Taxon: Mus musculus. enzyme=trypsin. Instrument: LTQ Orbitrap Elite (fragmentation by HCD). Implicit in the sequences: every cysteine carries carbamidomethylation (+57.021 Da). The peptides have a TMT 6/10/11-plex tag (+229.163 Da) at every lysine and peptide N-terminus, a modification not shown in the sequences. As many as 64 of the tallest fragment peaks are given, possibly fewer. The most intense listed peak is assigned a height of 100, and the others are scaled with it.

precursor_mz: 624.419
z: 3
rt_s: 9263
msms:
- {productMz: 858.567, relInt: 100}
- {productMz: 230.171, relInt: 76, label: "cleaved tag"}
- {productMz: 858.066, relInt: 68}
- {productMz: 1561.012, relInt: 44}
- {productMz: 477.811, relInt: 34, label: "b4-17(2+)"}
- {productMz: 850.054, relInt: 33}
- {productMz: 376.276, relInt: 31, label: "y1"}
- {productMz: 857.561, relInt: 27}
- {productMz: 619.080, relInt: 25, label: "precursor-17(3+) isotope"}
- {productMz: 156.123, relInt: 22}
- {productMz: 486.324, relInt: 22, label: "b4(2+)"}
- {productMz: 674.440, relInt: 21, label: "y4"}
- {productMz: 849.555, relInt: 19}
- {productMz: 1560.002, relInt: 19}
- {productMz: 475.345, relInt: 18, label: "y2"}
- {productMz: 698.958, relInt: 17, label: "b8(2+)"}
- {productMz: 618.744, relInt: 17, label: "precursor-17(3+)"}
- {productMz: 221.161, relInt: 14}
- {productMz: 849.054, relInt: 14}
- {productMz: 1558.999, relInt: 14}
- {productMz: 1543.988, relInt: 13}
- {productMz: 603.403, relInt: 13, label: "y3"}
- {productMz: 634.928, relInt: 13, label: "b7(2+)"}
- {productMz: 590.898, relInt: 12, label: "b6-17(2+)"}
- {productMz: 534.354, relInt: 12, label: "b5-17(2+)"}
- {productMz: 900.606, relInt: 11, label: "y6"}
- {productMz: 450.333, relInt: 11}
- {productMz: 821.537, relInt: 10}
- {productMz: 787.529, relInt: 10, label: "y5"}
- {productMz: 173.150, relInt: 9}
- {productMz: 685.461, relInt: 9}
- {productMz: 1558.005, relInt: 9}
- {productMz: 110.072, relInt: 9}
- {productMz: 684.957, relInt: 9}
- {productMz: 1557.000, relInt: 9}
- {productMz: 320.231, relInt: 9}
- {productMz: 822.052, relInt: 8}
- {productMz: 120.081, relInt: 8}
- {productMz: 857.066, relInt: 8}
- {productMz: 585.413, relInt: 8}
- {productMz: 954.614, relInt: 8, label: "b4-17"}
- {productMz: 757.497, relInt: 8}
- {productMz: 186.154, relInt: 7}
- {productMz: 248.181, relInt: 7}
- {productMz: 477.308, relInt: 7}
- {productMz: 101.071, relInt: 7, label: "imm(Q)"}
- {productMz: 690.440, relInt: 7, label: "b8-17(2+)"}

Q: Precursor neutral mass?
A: With 1.00728 as the proton mass, (m/z − 1.00728) × 3 = 1870.235 Da.

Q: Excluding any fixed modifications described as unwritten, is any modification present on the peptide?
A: None to report.

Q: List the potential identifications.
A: {"KIRDILAQVK": "almost certain"}

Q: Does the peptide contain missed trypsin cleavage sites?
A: Yes, 2; the enzyme did not cut after K1 and R3.